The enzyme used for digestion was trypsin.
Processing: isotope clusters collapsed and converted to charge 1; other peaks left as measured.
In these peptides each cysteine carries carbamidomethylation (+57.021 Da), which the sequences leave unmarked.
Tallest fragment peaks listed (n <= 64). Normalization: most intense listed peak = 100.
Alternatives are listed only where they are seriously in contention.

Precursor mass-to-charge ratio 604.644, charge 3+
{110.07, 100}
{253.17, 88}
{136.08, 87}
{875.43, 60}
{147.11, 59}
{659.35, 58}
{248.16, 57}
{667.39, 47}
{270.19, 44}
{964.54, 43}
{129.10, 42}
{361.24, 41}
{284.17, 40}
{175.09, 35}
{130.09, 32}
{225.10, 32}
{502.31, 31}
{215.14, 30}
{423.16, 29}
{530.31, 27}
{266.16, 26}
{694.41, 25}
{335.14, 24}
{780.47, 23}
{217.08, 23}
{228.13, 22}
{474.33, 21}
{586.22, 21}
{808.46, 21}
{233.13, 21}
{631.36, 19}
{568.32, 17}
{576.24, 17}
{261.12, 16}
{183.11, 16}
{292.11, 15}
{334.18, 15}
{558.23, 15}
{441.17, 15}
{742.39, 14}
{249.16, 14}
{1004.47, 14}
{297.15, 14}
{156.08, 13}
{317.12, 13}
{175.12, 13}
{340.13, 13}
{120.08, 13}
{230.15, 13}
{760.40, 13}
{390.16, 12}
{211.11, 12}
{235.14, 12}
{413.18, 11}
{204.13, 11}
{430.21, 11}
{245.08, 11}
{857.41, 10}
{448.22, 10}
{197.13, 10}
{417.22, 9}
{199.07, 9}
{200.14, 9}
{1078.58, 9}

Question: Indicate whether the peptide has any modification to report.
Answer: No, nothing to report.

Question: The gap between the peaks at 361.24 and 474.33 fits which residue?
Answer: The spacing comes out at 113.09. That corresponds to leucine or isoleucine (L/I), residue mass 113.08.

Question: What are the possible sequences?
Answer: IRPYETDENGYIITK
Assignment confidence: 99%

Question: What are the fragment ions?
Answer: b2-NH3 (253.17) | immonium Y (136.08) | b7 (875.43) | y1 (147.11) | b5 (659.35) | y2 (248.16) | b2 (270.19) | y1-H2O (129.10) | y3 (361.24) | y1-NH3 (130.09) | a4 (502.31) | int IT (215.14) | b4 (530.31) | y6 (694.41) | int NGY (335.14) | int TD (217.08) | y4 (474.33) | y7 (808.46) | int PY-CO (233.13) | a5 (631.36) | int PY (261.12) | int GYI (334.18) | b6-H2O (742.39) | b8 (1004.47) | b3-H2O++ (175.12) | y2-H2O (230.15) | b6 (760.40) | int PYE (390.16) | int DE (245.08) | b7-H2O (857.41) | int NGYI (448.22) | int IT-H2O (197.13) | int RPY (417.22) | int TD-H2O (199.07)

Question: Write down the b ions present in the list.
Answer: b2, b4, b5, b6, b7 and b8.

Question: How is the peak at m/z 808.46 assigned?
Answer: The signal at m/z 808.46 corresponds to y7, namely the last 7 residues (NGYIITK), charge 1+.